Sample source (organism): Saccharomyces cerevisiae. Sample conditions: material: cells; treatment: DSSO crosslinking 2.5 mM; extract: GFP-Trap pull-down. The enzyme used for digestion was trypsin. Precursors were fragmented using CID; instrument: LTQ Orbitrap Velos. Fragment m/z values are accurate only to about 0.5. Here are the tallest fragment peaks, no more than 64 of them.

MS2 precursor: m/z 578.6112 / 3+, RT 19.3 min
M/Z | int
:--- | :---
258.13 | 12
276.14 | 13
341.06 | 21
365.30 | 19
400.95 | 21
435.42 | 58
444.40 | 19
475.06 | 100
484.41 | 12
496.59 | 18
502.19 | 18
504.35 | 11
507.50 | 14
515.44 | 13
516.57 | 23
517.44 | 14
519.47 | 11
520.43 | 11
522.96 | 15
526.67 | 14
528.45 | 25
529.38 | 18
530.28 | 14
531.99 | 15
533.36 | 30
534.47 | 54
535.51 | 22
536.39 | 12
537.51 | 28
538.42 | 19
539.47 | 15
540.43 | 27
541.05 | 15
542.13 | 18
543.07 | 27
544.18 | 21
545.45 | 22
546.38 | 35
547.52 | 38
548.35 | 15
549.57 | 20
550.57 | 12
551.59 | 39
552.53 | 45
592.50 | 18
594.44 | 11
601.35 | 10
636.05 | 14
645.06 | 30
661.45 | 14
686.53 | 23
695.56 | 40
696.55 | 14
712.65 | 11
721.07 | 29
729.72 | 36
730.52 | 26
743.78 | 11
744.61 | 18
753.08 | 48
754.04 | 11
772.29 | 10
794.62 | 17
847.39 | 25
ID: DNDTSAKDGTPKVEEK
How sure: 0.99
Modifications: none | Chemical formula: C70H116N20O31 | Theoretical neutral mass: 1732.8115 Da | Precursor mass error: +0.1 ppm | Matched intensity: 21% | Bonds covered: 11 of 15 | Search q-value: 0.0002 | Protein: Ubiquitin-binding protein CUE5 (CUE5, Q08412) | Residues: 41-56 | Measured neutral mass: 1732.812 Da | Order not fixed by the main ion series: D1-N2, A6-K7, G9-T10, V13-E14
Peak identities:
ion	m/z
y2+	276.14
y9++	502.19
y4+	504.35
b5+	533.36
b11++	551.59
y12++	645.06
y13++	695.56
y6+	729.72
y14++	753.08
b15++	794.62
b8+	847.39